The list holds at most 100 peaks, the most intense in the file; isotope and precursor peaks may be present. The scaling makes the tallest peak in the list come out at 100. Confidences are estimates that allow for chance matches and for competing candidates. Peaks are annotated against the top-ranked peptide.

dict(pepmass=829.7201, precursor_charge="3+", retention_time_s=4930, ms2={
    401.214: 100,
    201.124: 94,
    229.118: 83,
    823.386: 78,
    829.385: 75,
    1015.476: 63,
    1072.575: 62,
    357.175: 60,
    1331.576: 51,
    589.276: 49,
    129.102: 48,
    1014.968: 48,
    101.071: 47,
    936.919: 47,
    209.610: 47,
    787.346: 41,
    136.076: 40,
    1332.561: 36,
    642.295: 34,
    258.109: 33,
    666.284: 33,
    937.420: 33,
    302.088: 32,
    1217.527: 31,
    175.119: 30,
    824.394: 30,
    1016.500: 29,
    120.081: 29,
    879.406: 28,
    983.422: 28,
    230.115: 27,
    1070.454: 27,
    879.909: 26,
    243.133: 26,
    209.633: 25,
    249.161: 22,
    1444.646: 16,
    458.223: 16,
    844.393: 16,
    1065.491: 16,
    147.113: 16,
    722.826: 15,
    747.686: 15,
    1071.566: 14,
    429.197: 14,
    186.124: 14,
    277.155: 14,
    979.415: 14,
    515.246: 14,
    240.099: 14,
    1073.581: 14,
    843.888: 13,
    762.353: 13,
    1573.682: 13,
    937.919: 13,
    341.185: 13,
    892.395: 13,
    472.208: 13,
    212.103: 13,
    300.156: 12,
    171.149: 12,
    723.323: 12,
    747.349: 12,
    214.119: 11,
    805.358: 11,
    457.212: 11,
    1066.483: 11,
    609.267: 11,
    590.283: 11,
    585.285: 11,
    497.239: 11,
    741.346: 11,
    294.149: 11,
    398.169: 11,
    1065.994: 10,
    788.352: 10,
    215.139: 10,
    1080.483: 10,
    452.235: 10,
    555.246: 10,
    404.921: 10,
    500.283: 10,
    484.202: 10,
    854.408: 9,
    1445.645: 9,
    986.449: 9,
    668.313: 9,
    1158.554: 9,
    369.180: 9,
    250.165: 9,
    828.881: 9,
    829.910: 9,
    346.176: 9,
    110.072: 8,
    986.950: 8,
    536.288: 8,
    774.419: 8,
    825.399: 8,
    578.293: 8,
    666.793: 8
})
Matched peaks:
- 175.119: y(1)
- 401.214: y(3)
- 589.276: y(5)
- 823.386: y(7)
- 983.422: y(8)
- 1070.454: y(9)
- 1217.527: y(10)
- 609.267: y(10)^2
- 666.284: y(11)^2
- 1444.646: y(12)
- 722.826: y(12)^2
- 1573.682: y(13)
- 787.346: y(13)^2
- 843.888: y(14)^2
- 879.406: y(15)^2
- 936.919: y(16)^2
- 986.449: y(17)^2
- 1014.968: y(18)^2
- 1065.491: y(19)^2
- 229.118: b(2)
- 357.175: b(3)
- 458.223: b(4)
- 515.246: b(5)
- 497.239: b(5)-H2O
- 201.124: a(2)
- 829.385: precursor^3
- 212.103: internal QT-H2O
- 215.139: internal LE-CO
- 230.115: internal QT
- 240.099: internal EQ-H2O
- 243.133: internal LE
- 258.109: internal EQ
- 300.156: internal DAL
- 429.197: internal DALE
- 101.071: immonium Q
- 110.072: immonium H
- 120.081: immonium F
- 590.283: y(5) iso1
- 723.323: y(12)^2 iso1
- 824.394: y(7) iso1
- 825.399: y(7) iso2
- 844.393: y(14)^2 iso1
- 879.909: y(15)^2 iso1
- 937.420: y(16)^2 iso1
- 937.919: y(16)^2 iso2
- 986.950: y(17)^2 iso1
- 1015.476: y(18)^2 iso1
- 1065.994: y(19)^2 iso1
- 1445.645: y(12) iso1
Interpretation: VEQTGVDALEINFSC[Carbamidomethyl]PHGMPER at M+1 [90%]
Formula: C105H164N30O36S2
Calculated monoisotopic mass: 2485.1366 Da
Bonds covered: 17 of 21
Neutral mass: 2486.138 Da (M+1 peak)

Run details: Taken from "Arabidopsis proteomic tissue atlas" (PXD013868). Source organism: Arabidopsis thaliana. Sample conditions: strain: Columbia-0; genotype: wild type. Proteins were proteolysed with trypsin. The fragmentation method was HCD, and the measurements were made on Q Exactive HF.